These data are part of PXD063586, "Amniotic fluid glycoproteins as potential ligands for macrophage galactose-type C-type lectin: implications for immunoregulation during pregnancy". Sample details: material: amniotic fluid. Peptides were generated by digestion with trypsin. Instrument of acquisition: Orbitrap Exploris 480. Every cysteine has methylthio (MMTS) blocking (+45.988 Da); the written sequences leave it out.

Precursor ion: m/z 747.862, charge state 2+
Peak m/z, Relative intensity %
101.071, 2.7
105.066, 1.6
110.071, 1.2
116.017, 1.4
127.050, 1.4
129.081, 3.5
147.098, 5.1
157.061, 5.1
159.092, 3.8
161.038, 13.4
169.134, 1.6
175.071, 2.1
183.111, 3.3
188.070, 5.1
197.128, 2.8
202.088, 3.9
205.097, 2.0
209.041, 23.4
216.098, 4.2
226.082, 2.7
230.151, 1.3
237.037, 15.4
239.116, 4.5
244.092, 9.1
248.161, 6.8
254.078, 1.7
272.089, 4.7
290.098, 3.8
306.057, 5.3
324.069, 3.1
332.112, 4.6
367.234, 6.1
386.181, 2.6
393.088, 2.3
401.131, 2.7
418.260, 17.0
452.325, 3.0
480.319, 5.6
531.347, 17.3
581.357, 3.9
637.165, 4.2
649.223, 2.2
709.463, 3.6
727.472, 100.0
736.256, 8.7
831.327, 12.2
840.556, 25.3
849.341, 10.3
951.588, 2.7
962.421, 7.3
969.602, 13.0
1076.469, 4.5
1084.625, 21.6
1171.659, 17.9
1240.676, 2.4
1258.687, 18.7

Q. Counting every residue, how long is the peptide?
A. The peptide is 14 residues long.

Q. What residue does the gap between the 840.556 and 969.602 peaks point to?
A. Gap of 129.046 observed, consistent with residue mass 129.043 for glutamate (E).

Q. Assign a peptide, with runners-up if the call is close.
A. SCSSDELPVLGLTK, very strong

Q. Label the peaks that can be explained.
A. [(157.06, "int. SS-H2O"), (169.13, "int. PV-CO"), (175.07, "int. SS"), (197.13, "int. PV"), (209.04, "a2"), (230.15, "y2-H2O"), (237.04, "b2"), (248.16, "y2"), (272.09, "int. SSD-H2O"), (290.10, "int. SSD"), (306.06, "b3-H2O"), (324.07, "b3"), (332.11, "int. SDE"), (367.23, "int. PVLG"), (393.09, "b4-H2O"), (480.32, "int. PVLGL"), (531.35, "y5"), (637.17, "b6-H2O"), (709.46, "y7-H2O"), (727.47, "y7"), (840.56, "y8"), (951.59, "y9-H2O"), (969.60, "y9"), (1084.63, "y10"), (1171.66, "y11"), (1240.68, "y12-H2O"), (1258.69, "y12")]

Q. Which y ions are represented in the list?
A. y2, y5, y7, y8, y9, y10, y11 and y12.

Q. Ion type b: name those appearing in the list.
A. b2 and b3.